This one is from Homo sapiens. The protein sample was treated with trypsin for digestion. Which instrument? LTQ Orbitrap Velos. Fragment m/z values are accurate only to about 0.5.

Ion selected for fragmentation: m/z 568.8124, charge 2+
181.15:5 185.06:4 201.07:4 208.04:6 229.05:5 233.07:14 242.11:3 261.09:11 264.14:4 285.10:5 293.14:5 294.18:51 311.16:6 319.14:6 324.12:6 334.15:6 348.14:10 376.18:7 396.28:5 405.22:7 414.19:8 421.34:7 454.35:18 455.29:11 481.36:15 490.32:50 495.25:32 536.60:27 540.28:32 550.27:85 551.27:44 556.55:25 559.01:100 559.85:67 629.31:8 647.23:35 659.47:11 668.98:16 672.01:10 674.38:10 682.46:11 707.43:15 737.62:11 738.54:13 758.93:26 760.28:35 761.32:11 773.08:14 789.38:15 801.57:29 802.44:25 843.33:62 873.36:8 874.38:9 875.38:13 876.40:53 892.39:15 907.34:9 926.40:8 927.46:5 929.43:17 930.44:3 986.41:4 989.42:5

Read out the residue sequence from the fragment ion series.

Precursor: m/z 568.8124; charge: 2+; neutral mass: 1135.610 Da.

From the C-terminus, the y series, with water plus one proton (19.018) as its origin:
y2 264.14: +245.12 = a gap (could be M + N, in either order)
y4 490.32: +226.18 = a gap (could be E + P, or L/I + L/I, in either order)
y6 674.38: +184.06 = a gap (could be A + L/I, or P + S, in either order)
y7 789.38: +115.00 = D
y8 876.40: +87.02 = S
y9 989.42: +113.02 = L/I
Beyond the last y ion, up to the whole peptide (MH+): 147.20 = maybe F, or M(+15.99)

b series, N-terminal end first, starting from the mass of a proton (1.007):
b2 261.09: +260.08 = a gap (could be E + M, or F + L/I, or L/I + M(+15.99), or P + Y, in either order)
b3 348.14: +87.05 = S
b(n) 647.23: +299.09 = a gap (could be L/I + W, in either order)
b(n) 873.36: +226.13 = a gap (could be E + P, or L/I + L/I, in either order)
b(n) 986.41: +113.05 = L/I
Subtracting water and the last b ion from MH+: 132.20 = a gap that this step does not resolve

These singly charged ions give only part of the sequence: (147.20 Da)LSD(184.06 Da)(226.13 Da)L(132.20 Da). L stands for leucine or isoleucine, which have the same mass.

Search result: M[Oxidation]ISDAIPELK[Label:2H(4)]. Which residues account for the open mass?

M[Oxidation] weighs 147.035, for the gap of 147.20.
AI weighs 184.121, for the gap of 184.06.
PE weighs 226.095, for the gap of 226.13.
K[Label:2H(4)] weighs 132.120, for the gap of 132.20.
Calculated mass 1135.610 Da; observed 1135.610 Da.

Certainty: 0.99
Assigned peaks: 264.14 -> y(2) +LK[Label:2H(4)] | 490.32 -> y(4) +PE | 674.38 -> y(6) +AI | 789.38 -> y(7) +D | 876.40 -> y(8) +S | 989.42 -> y(9) +I | 495.25 -> y(9)^2+ | 261.09 -> b(2) +M[Oxidation]I | 348.14 -> b(3) +S | 647.23 -> b(6) +DAI | 873.36 -> b(8) +PE | 986.41 -> b(9) +L | 376.18 -> y(3)-NH3 | 293.14 -> y(5)-H2O^2+ | 629.31 -> b(6)-H2O | 233.07 -> a(2)